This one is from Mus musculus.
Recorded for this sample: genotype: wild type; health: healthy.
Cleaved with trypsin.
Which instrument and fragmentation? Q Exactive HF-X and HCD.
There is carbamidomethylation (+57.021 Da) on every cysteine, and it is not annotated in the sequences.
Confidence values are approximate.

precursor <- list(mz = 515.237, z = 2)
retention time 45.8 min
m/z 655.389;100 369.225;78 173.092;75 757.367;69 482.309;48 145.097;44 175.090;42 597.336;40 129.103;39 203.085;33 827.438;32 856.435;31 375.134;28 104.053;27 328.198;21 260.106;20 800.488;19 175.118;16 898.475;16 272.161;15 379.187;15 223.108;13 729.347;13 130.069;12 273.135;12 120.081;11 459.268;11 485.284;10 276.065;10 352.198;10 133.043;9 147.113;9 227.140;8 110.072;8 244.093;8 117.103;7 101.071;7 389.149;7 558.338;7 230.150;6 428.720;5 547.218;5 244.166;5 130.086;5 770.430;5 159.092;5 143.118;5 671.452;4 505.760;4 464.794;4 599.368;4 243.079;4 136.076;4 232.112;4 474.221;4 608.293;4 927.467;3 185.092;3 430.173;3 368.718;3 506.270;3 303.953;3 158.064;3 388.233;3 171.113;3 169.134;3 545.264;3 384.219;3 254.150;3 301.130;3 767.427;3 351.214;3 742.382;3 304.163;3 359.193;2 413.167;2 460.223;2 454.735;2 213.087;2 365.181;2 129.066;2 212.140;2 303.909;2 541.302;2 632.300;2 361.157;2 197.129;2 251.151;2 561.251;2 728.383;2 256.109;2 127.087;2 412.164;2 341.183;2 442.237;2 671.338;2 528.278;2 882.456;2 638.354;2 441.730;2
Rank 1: NWPSAPDDK
P(correct): 90%
Chemical formula: C45H64N12O16
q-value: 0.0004
Protein match: PDZ and LIM domain protein 4 (Pdlim4, P70271)
Position in protein: 87-95
Protein's organism: Mus musculus
Precursor neutral mass: 1028.459 Da
Peak assignments: 129.103 y1-H2O, 729.347 y7, 273.135 y5²⁺, 147.113 y1, 130.086 y1-NH3, 159.092 imm W, 474.221 y4, 545.264 y5, 301.130 b2, 365.181 y7²⁺, 632.300 y6
Likely co-fragmented peptide: TAVCDIPPR (2+, m/z 514.76): 173.092 b2, 272.161 b3, 369.225 y3, 482.309 y4, 597.336 y5, 757.367 b7